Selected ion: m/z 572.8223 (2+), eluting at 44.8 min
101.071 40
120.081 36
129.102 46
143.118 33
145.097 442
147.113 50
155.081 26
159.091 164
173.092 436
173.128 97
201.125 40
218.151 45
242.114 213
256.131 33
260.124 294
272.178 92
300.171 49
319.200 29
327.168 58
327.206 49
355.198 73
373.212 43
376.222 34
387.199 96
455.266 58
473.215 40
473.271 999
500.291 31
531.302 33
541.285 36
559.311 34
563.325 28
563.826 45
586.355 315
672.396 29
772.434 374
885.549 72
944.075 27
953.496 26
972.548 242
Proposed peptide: TASLWIPGTAK - confident
Modifications: none | Elemental formula: C53H85N13O15 | Calculated monoisotopic mass: 1143.6288 Da | Mass error: +1.1 ppm | Cleavages seen: 9 of 10 | Protein match: Calcium-activated chloride channel regulator 2 (CLCA2, Q9UQC9) | Taxon: Homo sapiens | Measured neutral mass: 1143.630 Da
Assigned peaks: 147.113 y1, 218.151 y2, 319.200 y3, 376.222 y4, 473.271 y5, 586.355 y6, 772.434 y7, 972.548 y9, 173.092 b2, 260.124 b3, 373.212 b4, 129.102 y1-H2O, 201.125 y2-NH3, 455.266 y5-H2O, 155.081 b2-H2O, 242.114 b3-H2O, 355.198 b4-H2O, 145.097 a2, 256.131 int. PGT, 272.178 int. LW-CO, 300.171 int. LW, 327.168 int. PGTA, 387.199 int. SLW, 159.091 imm W

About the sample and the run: Sample source (organism): Homo sapiens. Digestion: trypsin. Dissociation method: HCD.